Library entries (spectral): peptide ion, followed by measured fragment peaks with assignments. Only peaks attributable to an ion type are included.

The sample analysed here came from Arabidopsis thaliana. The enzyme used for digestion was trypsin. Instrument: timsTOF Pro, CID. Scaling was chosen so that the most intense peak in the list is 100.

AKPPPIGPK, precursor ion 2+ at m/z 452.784
365.219:10.0 "internal PPIG"
414.276:5.8 "y4"
462.274:3.7 "internal PPPIG"
511.333:22.1 "y5"
608.385:73.0 "y6"
705.439:100.0 "y7"
Certainty: almost certain, 98%

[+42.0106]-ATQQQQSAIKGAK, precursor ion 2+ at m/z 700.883
343.172:6.3 "b3"
403.270:24.6 "y4"
471.229:8.5 "b4"
516.359:8.7 "y5"
581.275:6.4 "b5-H2O"
587.387:3.6 "y6"
635.853:4.9 "y12-NH3++"
802.493:19.3 "y8"
930.548:8.8 "y9"
1058.607:4.9 "y10"
1287.722:19.7 "y12"
1400.774:100.0 "parent"
Certainty: almost certain, 99%